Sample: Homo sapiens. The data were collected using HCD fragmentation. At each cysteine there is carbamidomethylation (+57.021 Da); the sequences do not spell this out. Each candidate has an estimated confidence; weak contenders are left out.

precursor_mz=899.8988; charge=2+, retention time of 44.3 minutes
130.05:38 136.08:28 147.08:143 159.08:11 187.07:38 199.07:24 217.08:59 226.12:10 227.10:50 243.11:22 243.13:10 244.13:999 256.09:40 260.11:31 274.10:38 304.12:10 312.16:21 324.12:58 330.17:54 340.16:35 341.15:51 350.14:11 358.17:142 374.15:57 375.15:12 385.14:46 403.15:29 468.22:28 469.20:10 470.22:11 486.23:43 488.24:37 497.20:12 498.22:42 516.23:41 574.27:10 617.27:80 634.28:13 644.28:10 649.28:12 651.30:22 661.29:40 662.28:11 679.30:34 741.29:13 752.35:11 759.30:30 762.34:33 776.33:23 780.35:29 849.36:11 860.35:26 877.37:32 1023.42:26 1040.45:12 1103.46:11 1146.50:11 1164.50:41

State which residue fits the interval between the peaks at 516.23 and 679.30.
A residue mass of 163.06, that of tyrosine (Y), matches the observed gap of 163.07.

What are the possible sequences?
{"GESELYTSDTVMQNPQ": "99%"}

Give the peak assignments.
- y1, 147.08
- y2, 244.13
- y3, 358.17
- y4, 486.23
- y5, 617.27
- b2, 187.07
- b3, 274.10
- b4, 403.15
- b5, 516.23
- b6, 679.30
- b7, 780.35
- y1-NH3, 130.05
- y2-H2O, 226.12
- y2-NH3, 227.10
- y3-H2O, 340.16
- y3-NH3, 341.15
- y4-NH3, 469.20
- y10-NH3, 1103.46
- b3-H2O, 256.09
- b4-H2O, 385.14
- b5-H2O, 498.22
- b6-H2O, 661.29
- b7-H2O, 762.34
- b8-H2O, 849.36
- a2, 159.08
- a4, 375.15
- a5, 488.24
- a6, 651.30
- a7, 752.35
- internal ES-H2O, 199.07
- internal ES, 217.08
- internal QN, 243.11
- internal EL, 243.13
- internal MQ, 260.11
- internal TSD, 304.12
- internal SEL-H2O, 312.16
- internal SEL, 330.17
- internal MQN, 374.15
- imm Y, 136.08

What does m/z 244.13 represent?
You are looking at y2 at m/z 244.13, which corresponds to the last 2 residues (PQ), charge 1+.